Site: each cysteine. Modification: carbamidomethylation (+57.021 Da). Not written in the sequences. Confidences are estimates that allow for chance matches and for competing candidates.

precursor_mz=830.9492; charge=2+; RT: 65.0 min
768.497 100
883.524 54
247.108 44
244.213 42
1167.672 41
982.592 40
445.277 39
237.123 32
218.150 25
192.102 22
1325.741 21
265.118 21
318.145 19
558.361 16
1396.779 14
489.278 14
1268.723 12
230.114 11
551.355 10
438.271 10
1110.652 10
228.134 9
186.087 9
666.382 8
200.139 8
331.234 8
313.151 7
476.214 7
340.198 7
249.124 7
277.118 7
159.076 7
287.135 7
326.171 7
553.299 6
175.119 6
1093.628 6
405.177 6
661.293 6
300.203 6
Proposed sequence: YTAGTGQVDPLINIAK
Confidence: 99%
PTMs: none
Elemental formula: C74H121N19O24
Intensity explained: 81%
Bond coverage: 12 of 15
Measured neutral mass: 1659.884 Da
Order not shown by the fragments: Y1-T2, P10-L11, A15-K16
Marked peaks: 218.15: y2; 331.23: y3; 445.28: y4; 558.36: y5; 768.50: y7; 883.52: y8; 982.59: y9; 1110.65: y10; 1167.67: y11; 1268.72: y12; 1325.74: y13; 1396.78: y14; 265.12: b2; 200.14: y2-18; 1093.63: y10-17; 247.11: b2-18; 318.15: b3-18; 476.21: b5-18; 661.29: b7-18; 237.12: a2; 159.08: int GT; 186.09: int GQ; 228.13: int QV; 230.11: int TAG; 287.14: int TGQ; 326.17: int DPL; 438.27: int PLIN; 551.36: int PLINI

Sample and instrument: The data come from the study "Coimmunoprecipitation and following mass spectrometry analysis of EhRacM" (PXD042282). Species of origin: Entamoeba histolytica HM-1:IMSS. Sample details: strain: HM-1:IMSS; material: trophozoites; genotype: empty vector (pEhEx-HA mock); treatment: DSP crosslinking; medium: BIS medium; extract: anti-HA co-immunoprecipitation eluate. Enzymatic digestion was performed using trypsin. Tandem mass spectra were obtained on Orbitrap Fusion Lumos.